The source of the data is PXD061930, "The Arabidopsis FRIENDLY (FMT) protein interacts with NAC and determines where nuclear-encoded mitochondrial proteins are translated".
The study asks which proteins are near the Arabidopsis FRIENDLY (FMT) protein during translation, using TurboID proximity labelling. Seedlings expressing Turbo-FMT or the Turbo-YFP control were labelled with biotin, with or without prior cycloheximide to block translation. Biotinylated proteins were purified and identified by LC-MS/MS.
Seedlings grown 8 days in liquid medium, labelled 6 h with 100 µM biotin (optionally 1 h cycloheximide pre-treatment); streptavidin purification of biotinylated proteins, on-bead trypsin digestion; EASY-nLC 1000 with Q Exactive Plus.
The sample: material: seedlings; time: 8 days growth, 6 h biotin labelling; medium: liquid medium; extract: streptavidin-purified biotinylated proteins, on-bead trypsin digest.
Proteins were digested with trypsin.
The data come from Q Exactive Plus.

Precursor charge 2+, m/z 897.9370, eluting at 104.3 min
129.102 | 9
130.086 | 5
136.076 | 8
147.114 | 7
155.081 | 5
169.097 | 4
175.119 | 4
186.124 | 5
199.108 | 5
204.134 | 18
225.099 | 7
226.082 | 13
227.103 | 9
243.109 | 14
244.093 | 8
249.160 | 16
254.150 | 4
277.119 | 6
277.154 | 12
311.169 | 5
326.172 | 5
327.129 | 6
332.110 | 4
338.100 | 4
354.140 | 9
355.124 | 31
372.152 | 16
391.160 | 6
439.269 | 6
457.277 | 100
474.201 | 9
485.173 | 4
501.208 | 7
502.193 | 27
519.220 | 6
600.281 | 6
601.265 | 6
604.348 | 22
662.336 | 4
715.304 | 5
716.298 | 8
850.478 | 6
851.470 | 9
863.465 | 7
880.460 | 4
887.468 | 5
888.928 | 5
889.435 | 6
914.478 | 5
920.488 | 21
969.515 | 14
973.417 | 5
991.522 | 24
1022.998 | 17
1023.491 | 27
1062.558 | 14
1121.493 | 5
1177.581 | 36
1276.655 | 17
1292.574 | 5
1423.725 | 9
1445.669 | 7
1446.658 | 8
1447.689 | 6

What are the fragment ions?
{"y1-H2O": 129.102, "y1-NH3": 130.086, "y1": 147.114, "internal PG": 155.081, "y2-H2O": 186.124, "y2": 204.134, "b2-H2O": 225.099, "b2-NH3": 226.082, "b2": 243.109, "internal NE": 244.093, "internal PGV": 254.150, "internal EF": 277.119, "internal PGVG": 311.169, "b3-H2O": 354.140, "b3-NH3": 355.124, "b3": 372.152, "internal NEF": 391.160, "y5": 457.277, "b4-H2O": 501.208, "b4-NH3": 502.193, "b4": 519.220, "b5-H2O": 600.281, "b5-NH3": 601.265, "y6": 604.348, "b6-H2O": 715.304, "b6-NH3": 716.298, "y9": 863.465, "p-H2O++": 888.928, "p-H2O++ M+1": 889.435, "y10": 920.488, "y11": 991.522, "y12": 1062.558, "y13": 1177.581, "y14": 1276.655, "y15": 1423.725}

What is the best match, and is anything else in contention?
QNEFVDAAGTSAFPGVGK
Confidence in the match: 99%
Next best: none found

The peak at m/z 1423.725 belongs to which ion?
The identity of the m/z 1423.725 peak is y15: the last 15 residues (FVDAAGTSAFPGVGK), charge 1+.

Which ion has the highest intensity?
The m/z 457.277 peak is y5, meaning the last 5 residues (PGVGK), charge 1+.